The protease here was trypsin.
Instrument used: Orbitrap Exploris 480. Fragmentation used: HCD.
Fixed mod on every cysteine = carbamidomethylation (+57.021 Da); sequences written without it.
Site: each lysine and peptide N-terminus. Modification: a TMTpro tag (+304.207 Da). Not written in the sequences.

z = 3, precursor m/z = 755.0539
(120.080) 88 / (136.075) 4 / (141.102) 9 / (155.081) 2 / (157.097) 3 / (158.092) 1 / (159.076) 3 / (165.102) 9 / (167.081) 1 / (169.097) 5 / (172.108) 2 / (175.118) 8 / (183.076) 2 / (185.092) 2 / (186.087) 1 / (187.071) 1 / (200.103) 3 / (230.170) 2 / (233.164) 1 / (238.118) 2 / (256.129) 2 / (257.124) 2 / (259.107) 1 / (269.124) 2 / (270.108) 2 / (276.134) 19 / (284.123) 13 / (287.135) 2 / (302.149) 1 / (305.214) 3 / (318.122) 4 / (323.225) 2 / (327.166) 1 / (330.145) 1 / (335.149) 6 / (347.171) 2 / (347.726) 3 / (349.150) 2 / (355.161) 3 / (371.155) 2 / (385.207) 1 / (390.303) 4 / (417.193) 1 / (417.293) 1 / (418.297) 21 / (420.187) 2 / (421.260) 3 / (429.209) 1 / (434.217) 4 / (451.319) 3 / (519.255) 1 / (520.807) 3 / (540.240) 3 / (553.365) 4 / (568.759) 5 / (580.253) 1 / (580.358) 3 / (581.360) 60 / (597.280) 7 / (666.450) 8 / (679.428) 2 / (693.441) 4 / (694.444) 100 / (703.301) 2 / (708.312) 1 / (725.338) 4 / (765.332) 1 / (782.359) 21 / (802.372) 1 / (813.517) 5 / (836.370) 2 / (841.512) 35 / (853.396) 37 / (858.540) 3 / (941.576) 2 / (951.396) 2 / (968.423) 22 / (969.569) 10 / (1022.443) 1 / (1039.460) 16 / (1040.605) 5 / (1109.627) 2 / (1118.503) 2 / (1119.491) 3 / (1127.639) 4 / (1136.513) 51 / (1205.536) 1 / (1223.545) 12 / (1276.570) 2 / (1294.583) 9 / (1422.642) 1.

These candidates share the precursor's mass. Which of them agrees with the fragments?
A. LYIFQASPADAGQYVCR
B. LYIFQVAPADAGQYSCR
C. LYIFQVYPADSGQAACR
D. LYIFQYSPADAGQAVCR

The answer is A. Series b and y, matched ions: 21 for A, 9 for B, 9 for C and 10 for D.

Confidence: very high
Identified fragments: y1 +R 175.118 | y2 +C 335.149 | y3 +V 434.217 | y4 +Y 597.280 | y5 +Q 725.338 | y6 +G 782.359 | y7 +A 853.396 | y8 +D 968.423 | y9 +A 1039.460 | y10 +P 1136.513 | y10 2+ 568.759 | y11 +S 1223.545 | y12 +A 1294.583 | y13 +Q 1422.642 | b1 +L 418.297 | b2 +Y 581.360 | b3 +I 694.444 | b4 +F 841.512 | b5 +Q 969.569 | b6 +A 1040.605 | b7 +S 1127.639 | y1-NH3 158.092 | y2-NH3 318.122 | y3-NH3 417.193 | y4-NH3 580.253 | y5-NH3 708.312 | y6-NH3 765.332 | y7-NH3 836.370 | y8-NH3 951.396 | y9-NH3 1022.443 | y10-H2O 1118.503 | y10-NH3 1119.491 | y11-H2O 1205.536 | y12-H2O 1276.570 | b7-H2O 1109.627 | a1 390.303 | a2 553.365 | a3 666.450 | a4 813.517 | a5 941.576 | internal PA-CO 141.102 | internal SP-CO 157.097 | internal AS 159.076 | internal SP-H2O 167.081 | internal PA 169.097 | internal QA-CO 172.108 | internal SP 185.092 | internal GQ 186.087 | internal AD 187.071 | internal QA 200.103 | internal ASP-H2O 238.118 | internal ASP 256.129 | internal AGQ 257.124 | internal QAS-H2O 269.124 | internal FQ 276.134 | internal PAD 284.123 | internal QAS 287.135 | internal ASPA 327.166 | internal FQA 347.171 | internal GQY 349.150 | internal PADA 355.161 | internal SPAD 371.155 | internal AGQY 420.187 | internal PADAGQ 540.240 | imm(F) 120.080 | imm(Y) 136.075 | cleaved tag 305.214